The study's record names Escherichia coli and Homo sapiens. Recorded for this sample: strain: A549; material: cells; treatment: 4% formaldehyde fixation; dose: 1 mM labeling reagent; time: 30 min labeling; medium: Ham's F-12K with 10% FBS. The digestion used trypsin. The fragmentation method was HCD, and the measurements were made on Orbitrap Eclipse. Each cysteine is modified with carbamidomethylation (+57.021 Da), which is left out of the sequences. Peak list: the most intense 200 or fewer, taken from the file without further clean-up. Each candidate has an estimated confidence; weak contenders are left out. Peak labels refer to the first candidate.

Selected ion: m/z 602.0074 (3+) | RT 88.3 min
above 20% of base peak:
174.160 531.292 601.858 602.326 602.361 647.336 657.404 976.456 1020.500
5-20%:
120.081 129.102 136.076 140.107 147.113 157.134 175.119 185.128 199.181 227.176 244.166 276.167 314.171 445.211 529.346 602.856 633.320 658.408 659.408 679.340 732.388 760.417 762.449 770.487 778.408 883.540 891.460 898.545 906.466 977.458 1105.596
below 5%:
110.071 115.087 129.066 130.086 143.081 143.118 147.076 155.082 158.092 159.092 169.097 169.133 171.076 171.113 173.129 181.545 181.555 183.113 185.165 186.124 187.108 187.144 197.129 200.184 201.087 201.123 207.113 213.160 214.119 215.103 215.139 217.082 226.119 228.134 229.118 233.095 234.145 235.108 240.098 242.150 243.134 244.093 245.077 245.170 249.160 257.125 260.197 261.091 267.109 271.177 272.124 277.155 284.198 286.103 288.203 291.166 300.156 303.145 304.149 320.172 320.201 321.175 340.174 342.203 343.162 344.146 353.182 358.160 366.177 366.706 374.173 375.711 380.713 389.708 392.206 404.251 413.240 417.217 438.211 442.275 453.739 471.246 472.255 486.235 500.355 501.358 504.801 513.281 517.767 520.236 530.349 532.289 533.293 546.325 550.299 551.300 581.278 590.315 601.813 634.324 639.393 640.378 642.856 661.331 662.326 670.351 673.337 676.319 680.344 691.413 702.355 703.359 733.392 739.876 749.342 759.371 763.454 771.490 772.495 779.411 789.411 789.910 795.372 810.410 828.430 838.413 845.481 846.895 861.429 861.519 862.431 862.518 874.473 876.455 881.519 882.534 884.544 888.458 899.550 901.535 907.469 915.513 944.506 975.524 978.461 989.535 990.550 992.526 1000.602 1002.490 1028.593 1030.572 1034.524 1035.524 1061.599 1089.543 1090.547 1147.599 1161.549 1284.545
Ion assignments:
immonium H 110.07
y1-NH3 158.09
y1 175.12
b2 267.11
y2-NH3 271.18
y2 288.20
b5^2+ 340.17
b3 366.18
b6^2+ 389.71
internal VK[Propionyl]E 413.24
b7^2+ 453.74
b8^2+ 517.77
y4 529.35
y4 M+1 530.35
b4 550.30
b4 M+1 551.30
y5-NH3 640.38
y5 657.40
y5 M+1 658.41
y5 M+2 659.41
b5-H2O 661.33
b5 679.34
b5 M+1 680.34
y6 770.49
y6 M+1 771.49
y6 M+2 772.50
b6 778.41
b6 M+1 779.41
y7-NH3 881.52
b7-H2O 888.46
y7 898.55
y7 M+1 899.55
b7 906.47
b7 M+1 907.47
b8 1034.52
b8 M+1 1035.52
b9 1147.60
Assignment: EHVK[Propionyl]EVQQLQGK[Propionyl]IR
ID confidence: probable, 90%
Molecular formula: C79H134N24O24
Monoisotopic mass: 1803.0003 Da
Share of listed intensity explained: 19%
Organism: Homo sapiens